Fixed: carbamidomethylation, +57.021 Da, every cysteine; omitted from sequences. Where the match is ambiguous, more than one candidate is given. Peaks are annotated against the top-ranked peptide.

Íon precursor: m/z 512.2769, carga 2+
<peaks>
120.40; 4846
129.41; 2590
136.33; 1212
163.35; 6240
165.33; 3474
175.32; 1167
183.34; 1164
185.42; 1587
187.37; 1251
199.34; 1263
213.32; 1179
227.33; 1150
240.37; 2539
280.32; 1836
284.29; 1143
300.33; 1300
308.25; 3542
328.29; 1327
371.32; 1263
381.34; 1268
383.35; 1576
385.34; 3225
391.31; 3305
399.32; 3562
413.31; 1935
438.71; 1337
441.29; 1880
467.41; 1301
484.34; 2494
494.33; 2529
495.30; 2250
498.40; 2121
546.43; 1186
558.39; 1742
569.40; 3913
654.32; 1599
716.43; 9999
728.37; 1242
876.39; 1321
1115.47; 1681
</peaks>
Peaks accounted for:
* 175.32 = y1
* 385.34 = y3
* 498.40 = y4
* 569.40 = y5
* 716.43 = y6
* 876.39 = y7
* 438.71 = y7^2
* 308.25 = b2
Ranking:
* FCFALPIR - 0.99
Modified residues: only the fixed ones
Calculated monoisotopic mass: 1022.5372 Da
Explained intensity: 29%
Bonds covered: 6 of 7
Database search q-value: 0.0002

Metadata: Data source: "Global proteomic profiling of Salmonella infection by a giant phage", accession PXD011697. The biological source of the sample is Salmonella phage SPN3US. The sample: material: cells; medium: M9CA medium with glucose. Proteolysis was carried out with trypsin. Instrument for these spectra: Orbitrap Fusion Lumos. Fragments were measured at unit resolution, so match them within 0.5 m/z.